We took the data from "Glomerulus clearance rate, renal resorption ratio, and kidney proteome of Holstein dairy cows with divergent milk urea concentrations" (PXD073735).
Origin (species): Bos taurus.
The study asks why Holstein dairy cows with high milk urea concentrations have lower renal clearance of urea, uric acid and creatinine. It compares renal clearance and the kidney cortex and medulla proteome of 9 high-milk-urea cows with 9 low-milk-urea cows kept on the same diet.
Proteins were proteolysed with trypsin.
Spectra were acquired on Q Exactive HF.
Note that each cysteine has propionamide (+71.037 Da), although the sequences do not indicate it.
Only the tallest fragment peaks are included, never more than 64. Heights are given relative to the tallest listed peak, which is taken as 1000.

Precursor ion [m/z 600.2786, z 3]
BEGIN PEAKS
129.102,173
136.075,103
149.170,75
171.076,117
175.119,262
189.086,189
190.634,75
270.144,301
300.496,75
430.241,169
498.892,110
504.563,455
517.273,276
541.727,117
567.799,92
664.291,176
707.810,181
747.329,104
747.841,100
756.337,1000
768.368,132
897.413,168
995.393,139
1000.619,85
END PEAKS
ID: TSVPSDESVENHSPASR
How sure: high, 99%
Competing matches: none
Chemical formula: C72H115N23O31 | Calculated monoisotopic mass: 1797.8129 Da | Precursor mass error: +0.6 ppm | Protein match: Protein sel-1 homolog 1 (SEL1L, F1MGJ5) | Taxon: Bos taurus
Ions assigned:
175.119: y1
430.241: y4
517.273: y5
768.368: y7
897.413: y8
664.291: y12 2+
707.810: y13 2+
756.337: y14 2+
504.563: y14 3+
189.086: b2
747.329: y14-H2O 2+
171.076: b2-H2O
270.144: b3-H2O